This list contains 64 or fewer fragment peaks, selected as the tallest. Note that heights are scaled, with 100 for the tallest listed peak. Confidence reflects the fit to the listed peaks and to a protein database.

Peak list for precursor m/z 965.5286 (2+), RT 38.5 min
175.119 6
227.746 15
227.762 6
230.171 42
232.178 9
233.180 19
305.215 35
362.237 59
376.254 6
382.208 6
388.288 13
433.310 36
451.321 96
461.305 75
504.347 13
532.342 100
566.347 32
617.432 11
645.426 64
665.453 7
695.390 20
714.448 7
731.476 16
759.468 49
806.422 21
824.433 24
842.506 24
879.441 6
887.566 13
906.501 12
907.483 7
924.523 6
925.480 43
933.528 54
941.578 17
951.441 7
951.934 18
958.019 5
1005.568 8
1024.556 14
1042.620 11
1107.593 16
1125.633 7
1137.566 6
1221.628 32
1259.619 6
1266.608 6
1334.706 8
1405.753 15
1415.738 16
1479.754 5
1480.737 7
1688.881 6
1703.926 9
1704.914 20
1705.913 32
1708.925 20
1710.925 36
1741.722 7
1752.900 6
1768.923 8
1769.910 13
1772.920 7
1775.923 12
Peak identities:
- y1 +K(tmtpro), 451.321
- y2 +D, 566.347
- y3 +E, 695.390
- y4 +E, 824.433
- y5 +T, 925.480
- y6 +V, 1024.556
- b1 +(tmtpro)-G, 362.237
- b2 +V, 461.305
- b3 +A, 532.342
- b4 +I, 645.426
- b5 +N, 759.468
- b6 +M(ox), 906.501
- b7 +V, 1005.568
- y4-H2O, 806.422
- y7-CH4SO, 1107.593
- y8-CH4SO, 1221.628
- y9-CH4SO, 1334.706
- y10-CH4SO, 1405.753
- b6-CH4SO, 842.506
- b7-CH4SO, 941.578
- b8-CH4SO, 1042.620
- b11-CH4SO, 1415.738
- a2, 433.310
- a3, 504.347
- a4, 617.432
- a5, 731.476
- parent-CH4SO 2+, 933.528
- cleaved tag, 305.215
Top candidate: (tmtpro)-GVAINM(ox)VTEEDK(tmtpro)
Probability correct: 0.99
Close rivals: none
PTMs: a TMTpro tag on the N-terminus, oxidation on M6 and a TMTpro tag on K12
Formula: C70[13C]14H142N16[15N]4O28S
Protein: Eukaryotic initiation factor 4A-I (EIF4A1, P60842)
Location: 370-381

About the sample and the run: Source organism: Homo sapiens. Sample details: material: cells. The proteins underwent trypsin digestion. Fragmentation used: HCD.